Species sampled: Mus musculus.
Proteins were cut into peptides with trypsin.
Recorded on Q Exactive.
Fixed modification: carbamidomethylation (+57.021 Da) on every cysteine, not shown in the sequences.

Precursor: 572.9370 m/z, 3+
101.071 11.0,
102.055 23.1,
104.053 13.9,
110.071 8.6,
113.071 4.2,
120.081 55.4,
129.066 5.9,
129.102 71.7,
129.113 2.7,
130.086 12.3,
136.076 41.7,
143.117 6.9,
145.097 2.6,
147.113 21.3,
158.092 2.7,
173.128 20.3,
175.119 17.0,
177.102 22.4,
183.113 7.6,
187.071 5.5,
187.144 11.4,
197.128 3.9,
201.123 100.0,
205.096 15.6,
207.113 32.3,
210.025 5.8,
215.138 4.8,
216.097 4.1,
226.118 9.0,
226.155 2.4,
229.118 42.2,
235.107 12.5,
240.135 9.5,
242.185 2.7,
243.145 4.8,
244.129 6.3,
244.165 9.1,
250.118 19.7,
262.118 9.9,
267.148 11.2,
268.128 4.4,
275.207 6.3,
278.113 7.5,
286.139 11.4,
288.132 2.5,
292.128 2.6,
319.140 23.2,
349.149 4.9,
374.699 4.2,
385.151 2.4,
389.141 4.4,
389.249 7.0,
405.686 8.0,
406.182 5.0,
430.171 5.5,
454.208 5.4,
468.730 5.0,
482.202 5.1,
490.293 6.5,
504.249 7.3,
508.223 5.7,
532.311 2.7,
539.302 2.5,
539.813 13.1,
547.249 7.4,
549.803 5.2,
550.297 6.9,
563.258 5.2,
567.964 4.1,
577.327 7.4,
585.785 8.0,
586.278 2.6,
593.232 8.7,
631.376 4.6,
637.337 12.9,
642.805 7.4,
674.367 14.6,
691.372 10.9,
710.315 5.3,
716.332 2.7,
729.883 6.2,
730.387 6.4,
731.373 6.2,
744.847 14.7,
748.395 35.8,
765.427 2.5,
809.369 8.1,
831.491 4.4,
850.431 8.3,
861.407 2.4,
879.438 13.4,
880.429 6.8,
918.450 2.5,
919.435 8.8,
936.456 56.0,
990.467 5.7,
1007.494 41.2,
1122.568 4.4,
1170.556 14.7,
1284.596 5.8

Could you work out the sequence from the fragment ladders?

Precursor (3+) at m/z 572.9370: neutral mass 1715.789 Da.

y ladder, read from the C-terminal end, beginning with water plus a proton (19.018):
y1 147.113: +128.095 = K
y2 275.207: +128.094 = K
y3 389.249: +114.042 = N
y4 490.293: +101.044 = T
y5 577.327: +87.034 = S
y6 691.372: +114.045 = N
y7 748.395: +57.023 = G
y8 879.438: +131.043 = M
y9 936.456: +57.018 = G
y10 1007.494: +71.038 = A
y11 1170.556: +163.062 = Y
y12 1284.596: +114.040 = N
Gap from the last y ion to MH+: 432.20 = an unread stretch

b ions read from the N-terminal end; the starting point is a proton (1.007):
b2 229.118: +228.111 = a gap that could be D + L/I, or E + V, or M + P
b3 286.139: +57.021 = G
b5 547.249: +261.110 = a gap that could be F + N
b6 710.315: +163.066 = Y

Across the two ladders, b 286.139 to the complement of y 1284.596: 147.07 = F

That gives [228.111 Da]GFNYAGMGNSTNKK; these steps do not settle the rest.

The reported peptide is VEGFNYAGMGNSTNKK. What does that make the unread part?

VE weighs 228.111, for the gap of 228.111.
Whole peptide: calculated 1715.794 Da, measured 1715.789.

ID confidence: secure
Labelled peaks:
int AG-CO	101.071
E immonium	102.055
M immonium	104.053
F immonium	120.081
int AG	129.066
y1-H2O	129.102
y1-NH3	130.086
Y immonium	136.076
y1	147.113
int GF-CO	177.102
int EG	187.071
a2	201.123
int GF	205.096
int YA-CO	207.113
int TN	216.097
b2	229.118
int YA	235.107
int NK	243.145
int NY-CO	250.118
int FN	262.118
b3-H2O	268.128
y2	275.207
int NY	278.113
b3	286.139
int YAG	292.128
int GFN	319.140
int NYA	349.149
y7(2+)	374.699
y3	389.249
y9(2+)	468.730
int GFNY	482.202
y4	490.293
y10(2+)	504.249
b5	547.249
y5	577.327
y11(2+)	585.785
y12(2+)	642.805
y6	691.372
b6	710.315
y13(2+)	716.332
y7-H2O	730.387
y7-NH3	731.373
y14(2+)	744.847
y7	748.395
y15(2+)	809.369
y8	879.438
y9-H2O	918.450
y9-NH3	919.435
y9	936.456
y10-NH3	990.467
y10	1007.494
y11	1170.556
y12	1284.596